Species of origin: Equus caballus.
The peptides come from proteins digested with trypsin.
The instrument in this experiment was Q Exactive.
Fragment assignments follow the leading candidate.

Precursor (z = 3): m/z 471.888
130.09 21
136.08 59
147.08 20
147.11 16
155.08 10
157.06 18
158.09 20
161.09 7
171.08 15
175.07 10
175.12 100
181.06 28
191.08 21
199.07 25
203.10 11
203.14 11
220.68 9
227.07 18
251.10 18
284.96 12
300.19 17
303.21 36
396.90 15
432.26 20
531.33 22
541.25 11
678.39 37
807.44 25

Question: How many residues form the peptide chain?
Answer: 12 residues long.

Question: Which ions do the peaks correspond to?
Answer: {"y1": 175.12, "y2": 303.21, "y3": 432.26, "y4": 531.33, "y5": 678.39, "y6": 807.44, "y1-NH3": 158.09, "b2-H2O": 227.07, "int. SS-CO": 147.08, "int. SS-H2O": 157.06, "int. SS": 175.07}

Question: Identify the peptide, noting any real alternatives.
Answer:
* EDSSSTEFVEKR, probability 99%

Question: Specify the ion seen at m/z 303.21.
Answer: Identity of m/z 303.21: y2 - the last 2 residues (KR), charge 1+.

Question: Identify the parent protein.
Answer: Sorting nexin-2 (SNX2, A0A9L0TKA0), residues 223 to 234 (other genes whose proteins hold it: 1).